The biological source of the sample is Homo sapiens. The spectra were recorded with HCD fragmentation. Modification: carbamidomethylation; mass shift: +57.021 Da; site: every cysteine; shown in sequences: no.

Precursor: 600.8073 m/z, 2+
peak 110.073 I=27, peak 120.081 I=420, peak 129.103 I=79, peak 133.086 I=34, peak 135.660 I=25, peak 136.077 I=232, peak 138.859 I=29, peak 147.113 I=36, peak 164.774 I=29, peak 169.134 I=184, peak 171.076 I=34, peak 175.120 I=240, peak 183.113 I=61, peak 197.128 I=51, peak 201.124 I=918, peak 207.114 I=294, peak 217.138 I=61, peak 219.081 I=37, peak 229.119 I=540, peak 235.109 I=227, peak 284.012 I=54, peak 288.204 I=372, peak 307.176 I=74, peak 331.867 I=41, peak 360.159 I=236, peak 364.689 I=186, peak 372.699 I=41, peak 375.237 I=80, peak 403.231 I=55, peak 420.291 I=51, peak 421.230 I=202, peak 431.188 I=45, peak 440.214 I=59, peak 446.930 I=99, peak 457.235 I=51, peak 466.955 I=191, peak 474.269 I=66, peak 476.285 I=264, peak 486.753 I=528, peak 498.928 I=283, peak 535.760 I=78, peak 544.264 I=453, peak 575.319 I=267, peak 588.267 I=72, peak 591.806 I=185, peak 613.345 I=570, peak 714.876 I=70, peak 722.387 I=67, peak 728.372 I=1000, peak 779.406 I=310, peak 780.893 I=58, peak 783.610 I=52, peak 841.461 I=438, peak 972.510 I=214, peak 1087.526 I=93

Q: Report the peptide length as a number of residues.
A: Length: 10 residues.

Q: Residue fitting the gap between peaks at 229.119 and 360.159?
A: It works out to 131.040, which fits methionine (M) (residue mass 131.040).

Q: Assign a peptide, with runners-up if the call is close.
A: LDMIDHTSIR [99%]

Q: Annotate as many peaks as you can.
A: 728.372 is y6, 201.124 is a2, 613.345 is y5, 229.119 is b2, 486.753 is y8^2, 544.264 is y9^2, 841.461 is y7, 288.204 is y2, 476.285 is y4, 175.120 is y1, 360.159 is b3, 421.230 is y7^2, 364.689 is y6^2, 591.806 is precursor-18^2, 1087.526 is y9, 375.237 is y3, 307.176 is y5^2, 588.267 is b5, 110.073 is immonium H

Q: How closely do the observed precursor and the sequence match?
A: Computed m/z 600.8057, giving +2.7 ppm error.

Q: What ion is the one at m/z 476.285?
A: m/z 476.285 corresponds to y4, i.e. the last 4 residues (TSIR), charge 1+.

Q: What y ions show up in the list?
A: y1, y2, y3, y4, y5, y6, y7, y8 and y9.

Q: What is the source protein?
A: Uncharacterized protein C3orf62 (C3orf62, Q6ZUJ4), residues 176 to 185.